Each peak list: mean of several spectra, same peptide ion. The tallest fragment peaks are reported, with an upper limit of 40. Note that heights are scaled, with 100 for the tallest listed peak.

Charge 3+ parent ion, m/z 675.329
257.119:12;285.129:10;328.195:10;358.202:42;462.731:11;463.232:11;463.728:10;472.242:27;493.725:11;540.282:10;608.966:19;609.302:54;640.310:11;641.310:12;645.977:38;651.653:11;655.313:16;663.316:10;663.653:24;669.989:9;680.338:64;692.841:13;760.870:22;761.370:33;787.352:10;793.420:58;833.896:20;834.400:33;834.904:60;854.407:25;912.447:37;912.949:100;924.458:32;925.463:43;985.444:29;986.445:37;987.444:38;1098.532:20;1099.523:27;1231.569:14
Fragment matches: y4 at 358.202; y9++ at 463.232; y9++ 13C at 463.728; b9++ at 493.725; b6 at 641.310; y18+++ at 651.653; b12-H2O++ at 663.316; y14++ at 760.870; y14++ 13C at 761.370; b15++ at 833.896; y15++ at 834.400; y15++ 13C at 834.904; y17++ at 912.447; y9 at 925.463; b9 at 986.445; b9 13C at 987.444; b10 at 1099.523
ID: AQ[Deamidated]GVFHVDMIMLAHN[Deamidated]PGGK (0.90)
Chemical formula: C89H138N24O26S2 | Theoretical neutral mass: 2022.9656 Da | Explained intensity: 42% | Backbone bonds with an ion: 8 of 18 | Protein match: Caffeic acid 3-O-methyltransferase (COMT, Q06509) | Protein positions: 311-329 | Protein's organism: Zea mays

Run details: Species sampled: Zea mays. The fragmentation method was CID.